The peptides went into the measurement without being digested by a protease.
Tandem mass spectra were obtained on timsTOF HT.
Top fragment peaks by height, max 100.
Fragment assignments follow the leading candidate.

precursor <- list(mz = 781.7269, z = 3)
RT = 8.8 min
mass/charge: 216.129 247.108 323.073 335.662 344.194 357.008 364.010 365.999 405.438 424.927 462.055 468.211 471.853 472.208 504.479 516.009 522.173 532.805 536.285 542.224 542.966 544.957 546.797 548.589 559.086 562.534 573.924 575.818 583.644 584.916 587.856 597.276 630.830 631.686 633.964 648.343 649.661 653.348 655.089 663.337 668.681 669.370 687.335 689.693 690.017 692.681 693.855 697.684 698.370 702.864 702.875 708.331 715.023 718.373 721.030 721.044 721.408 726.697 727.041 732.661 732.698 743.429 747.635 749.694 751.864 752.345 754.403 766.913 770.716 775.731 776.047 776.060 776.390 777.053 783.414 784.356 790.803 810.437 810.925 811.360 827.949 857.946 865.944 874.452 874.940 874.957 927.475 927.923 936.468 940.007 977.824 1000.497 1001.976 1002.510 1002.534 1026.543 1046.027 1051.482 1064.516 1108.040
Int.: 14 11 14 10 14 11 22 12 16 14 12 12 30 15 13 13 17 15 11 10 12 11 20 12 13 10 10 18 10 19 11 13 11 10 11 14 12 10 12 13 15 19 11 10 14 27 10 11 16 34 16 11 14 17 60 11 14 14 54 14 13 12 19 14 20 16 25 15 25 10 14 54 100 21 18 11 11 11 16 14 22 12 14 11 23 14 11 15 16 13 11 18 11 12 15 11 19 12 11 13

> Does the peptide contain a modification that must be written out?
Negative.

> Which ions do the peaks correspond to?
y4 at 468.21, y7 +SQQ at 811.36, y12(2+) at 708.33, y16(2+) at 936.47, y18(2+) +GA at 1000.50, y19(2+) +Q at 1064.52, y20(2+) +S at 1108.04, b3 +KSQ at 344.19, b13(2+) at 702.86, b14(2+) +K at 766.91, b15(2+) +S at 810.44, b16(2+) +Q at 874.45, b18(2+) +QQ at 1002.51, b19(2+) +S at 1046.03, b13-H2O(2+) at 693.86, b16-NH3(2+) at 865.94, p-H2O(3+) at 775.73, p-NH3(3+) at 776.05, b16(2+) iso1 at 874.96

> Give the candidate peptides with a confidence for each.
KSQGAQLKSYGQQKSQQQSSF 99%

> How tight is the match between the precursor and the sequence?
The error is -1.1 ppm relative to the theoretical m/z of 781.7278.

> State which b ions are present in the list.
b3, b13, b14, b15, b16, b18 and b19.

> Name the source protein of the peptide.
Svs2 protein (Semg1, Q3B802), residues 234 to 254; number of other genes with the same peptide: 1.